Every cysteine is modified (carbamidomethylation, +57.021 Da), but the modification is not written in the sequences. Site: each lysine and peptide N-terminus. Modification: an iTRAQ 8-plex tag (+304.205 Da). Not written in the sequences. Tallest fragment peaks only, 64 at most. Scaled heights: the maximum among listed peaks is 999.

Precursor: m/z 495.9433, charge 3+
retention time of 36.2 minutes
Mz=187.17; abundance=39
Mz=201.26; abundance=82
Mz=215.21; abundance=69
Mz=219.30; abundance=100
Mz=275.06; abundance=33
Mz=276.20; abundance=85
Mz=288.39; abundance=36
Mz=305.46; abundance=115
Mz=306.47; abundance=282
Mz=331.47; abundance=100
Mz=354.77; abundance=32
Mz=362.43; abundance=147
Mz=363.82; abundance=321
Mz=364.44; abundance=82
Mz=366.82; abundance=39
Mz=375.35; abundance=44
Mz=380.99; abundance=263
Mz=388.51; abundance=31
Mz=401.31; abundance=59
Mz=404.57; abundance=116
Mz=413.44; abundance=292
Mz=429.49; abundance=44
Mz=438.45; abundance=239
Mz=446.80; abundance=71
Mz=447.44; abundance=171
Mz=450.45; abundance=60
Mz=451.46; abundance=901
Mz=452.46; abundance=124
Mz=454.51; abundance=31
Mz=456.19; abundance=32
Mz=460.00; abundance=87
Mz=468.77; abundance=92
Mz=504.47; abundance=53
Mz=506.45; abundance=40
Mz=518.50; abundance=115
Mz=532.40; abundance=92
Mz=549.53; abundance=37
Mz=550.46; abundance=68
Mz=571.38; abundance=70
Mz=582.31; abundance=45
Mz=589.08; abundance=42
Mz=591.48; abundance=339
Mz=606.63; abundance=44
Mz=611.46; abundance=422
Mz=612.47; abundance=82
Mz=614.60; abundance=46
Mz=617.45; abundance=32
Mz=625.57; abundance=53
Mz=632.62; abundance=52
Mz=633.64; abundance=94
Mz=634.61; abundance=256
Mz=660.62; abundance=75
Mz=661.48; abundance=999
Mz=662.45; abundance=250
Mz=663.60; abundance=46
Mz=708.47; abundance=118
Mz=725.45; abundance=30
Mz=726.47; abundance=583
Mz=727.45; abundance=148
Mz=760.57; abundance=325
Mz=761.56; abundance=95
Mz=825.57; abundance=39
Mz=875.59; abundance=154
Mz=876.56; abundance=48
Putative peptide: GLGEVDCK (0.99)
Modified residues: only the fixed ones; Elemental formula: C49[13C]14H108N16[15N]2O20S; Monoisotopic mass: 1484.8118 Da; Error: -2.5 ppm; Intensity explained: 70%; Cleavages seen: 7 of 7; Stretches of unproven order: none
Labelled peaks: y2^2+ = 306.47; b4^2+ = 331.47; b1 = 362.43; y3^2+ = 363.82; b5^2+ = 380.99; y4^2+ = 413.44; b6^2+ = 438.45; a2 = 447.44; y1 = 451.46; y1 13C = 452.46; a3 = 504.47; y6^2+ = 506.45; b7^2+ = 518.50; b3 = 532.40; y2 = 611.46; y2 13C = 612.47; b4 = 661.48; b4 13C = 662.45; y3-H2O = 708.47; y3 = 726.47; y3 13C = 727.45; b5 = 760.57; b5 13C = 761.56; y4 = 825.57; b6 = 875.59; b6 13C = 876.56

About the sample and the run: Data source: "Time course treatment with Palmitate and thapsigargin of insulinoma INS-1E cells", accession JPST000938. organism=Rattus rattus. Sample details: material: INS-1E insulinoma cells; strain: INS-1E. Digested with trypsin. MS instrument: LTQ Orbitrap Velos | fragmentation: CID. MS2 resolution: low (0.5 m/z tolerance).